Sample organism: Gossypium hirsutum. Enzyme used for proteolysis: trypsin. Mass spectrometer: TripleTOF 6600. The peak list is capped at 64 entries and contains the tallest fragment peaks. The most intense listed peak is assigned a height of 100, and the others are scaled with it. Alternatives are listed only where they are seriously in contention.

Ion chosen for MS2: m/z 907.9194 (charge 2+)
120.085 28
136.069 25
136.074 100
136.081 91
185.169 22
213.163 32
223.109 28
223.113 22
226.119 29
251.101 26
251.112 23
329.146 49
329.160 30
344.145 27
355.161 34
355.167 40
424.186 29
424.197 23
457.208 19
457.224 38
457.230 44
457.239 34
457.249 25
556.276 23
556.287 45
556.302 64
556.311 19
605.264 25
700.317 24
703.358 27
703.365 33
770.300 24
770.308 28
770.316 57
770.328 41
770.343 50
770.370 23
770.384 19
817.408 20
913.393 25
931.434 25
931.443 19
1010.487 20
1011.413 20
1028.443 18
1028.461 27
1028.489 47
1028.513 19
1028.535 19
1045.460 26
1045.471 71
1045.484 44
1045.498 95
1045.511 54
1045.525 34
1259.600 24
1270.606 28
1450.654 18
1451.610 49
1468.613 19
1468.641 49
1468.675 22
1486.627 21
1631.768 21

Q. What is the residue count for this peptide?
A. Its length is 15 residues.

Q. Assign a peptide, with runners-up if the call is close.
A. LVDEVFNNNPQESYF (high, 99%)

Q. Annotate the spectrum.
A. immonium Y at 136.074; b2 at 213.163; y2 at 329.146; int(VDE) at 344.145; int(PQE) at 355.161; b4 at 457.230; b5 at 556.302; b6 at 703.365; y6 at 770.343; b7 at 817.408; b8 at 931.443; b9-NH3 at 1028.461; b9 at 1045.498; b11 at 1270.606; b13-H2O at 1468.675

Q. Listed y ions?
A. y2 and y6.

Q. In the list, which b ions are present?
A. b2, b4, b5, b6, b7, b8, b9 and b11.